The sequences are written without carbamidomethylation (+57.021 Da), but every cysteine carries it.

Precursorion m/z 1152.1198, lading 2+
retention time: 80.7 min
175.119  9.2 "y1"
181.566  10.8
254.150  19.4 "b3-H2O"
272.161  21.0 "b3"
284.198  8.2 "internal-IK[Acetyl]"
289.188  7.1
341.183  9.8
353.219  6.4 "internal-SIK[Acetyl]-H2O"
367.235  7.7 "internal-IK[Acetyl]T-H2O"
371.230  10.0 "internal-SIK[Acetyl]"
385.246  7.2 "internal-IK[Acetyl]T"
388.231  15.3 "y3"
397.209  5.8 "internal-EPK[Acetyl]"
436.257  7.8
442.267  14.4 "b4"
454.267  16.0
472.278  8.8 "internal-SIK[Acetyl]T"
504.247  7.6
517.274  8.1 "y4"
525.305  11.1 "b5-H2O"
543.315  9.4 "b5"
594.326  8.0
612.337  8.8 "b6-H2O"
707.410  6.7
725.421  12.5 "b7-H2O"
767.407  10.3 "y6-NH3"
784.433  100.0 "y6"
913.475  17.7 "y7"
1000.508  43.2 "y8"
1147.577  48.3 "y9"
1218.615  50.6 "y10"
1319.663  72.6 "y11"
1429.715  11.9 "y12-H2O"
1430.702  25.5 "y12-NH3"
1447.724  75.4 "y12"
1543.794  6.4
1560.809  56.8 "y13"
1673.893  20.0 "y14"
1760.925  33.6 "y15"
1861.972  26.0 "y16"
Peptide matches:
1. ASIK[Acetyl]TSLLQTAFSEPK[Acetyl]ENVR 90%
Modifications: acetylation on K4 and acetylation on K16; Theoretical neutral mass: 2302.2169 Da; Explained intensity: 91%; Backbone bonds with an ion: 15 of 19; Organism: Saccharomyces cerevisiae; Measured neutral mass: 2302.225 Da

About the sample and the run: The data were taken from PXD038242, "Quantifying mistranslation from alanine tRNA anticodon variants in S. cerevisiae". The sample comes from Saccharomyces cerevisiae. enzyme=trypsin. Instrument: Orbitrap Eclipse; fragmentation: HCD.